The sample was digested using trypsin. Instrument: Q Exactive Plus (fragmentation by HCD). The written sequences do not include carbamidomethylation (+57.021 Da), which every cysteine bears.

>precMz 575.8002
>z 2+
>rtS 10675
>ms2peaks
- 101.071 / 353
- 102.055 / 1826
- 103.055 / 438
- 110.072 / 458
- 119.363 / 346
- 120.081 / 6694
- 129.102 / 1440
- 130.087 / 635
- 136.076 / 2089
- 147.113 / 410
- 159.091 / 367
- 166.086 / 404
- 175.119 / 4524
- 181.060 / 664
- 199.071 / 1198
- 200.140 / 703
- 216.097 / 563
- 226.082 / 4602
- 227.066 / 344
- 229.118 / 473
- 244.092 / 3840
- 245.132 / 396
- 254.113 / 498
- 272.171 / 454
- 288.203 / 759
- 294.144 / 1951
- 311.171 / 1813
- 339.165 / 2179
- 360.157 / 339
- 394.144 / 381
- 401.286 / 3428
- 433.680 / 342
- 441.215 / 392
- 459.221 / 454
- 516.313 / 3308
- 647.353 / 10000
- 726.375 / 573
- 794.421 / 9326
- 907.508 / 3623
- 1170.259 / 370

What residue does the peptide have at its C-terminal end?
Residue: arginine (R).

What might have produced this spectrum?
ENLFMDLLR (confidence 99%)

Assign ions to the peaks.
102.055 a1, 120.081 imm(F), 175.119 y1, 216.097 a2, 226.082 b2-H2O, 227.066 b2-NH3, 229.118 internal-DL, 244.092 b2, 288.203 y2, 339.165 b3-H2O, 360.157 internal-MDL, 394.144 internal-FMD, 401.286 y3, 516.313 y4, 647.353 y5, 794.421 y6, 907.508 y7

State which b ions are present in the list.
b2.

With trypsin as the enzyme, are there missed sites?
The peptide contains none.

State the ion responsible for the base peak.
The signal at m/z 647.353 corresponds to y5, namely the last 5 residues (MDLLR), charge 1+.

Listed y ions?
y1, y2, y3, y4, y5, y6 and y7.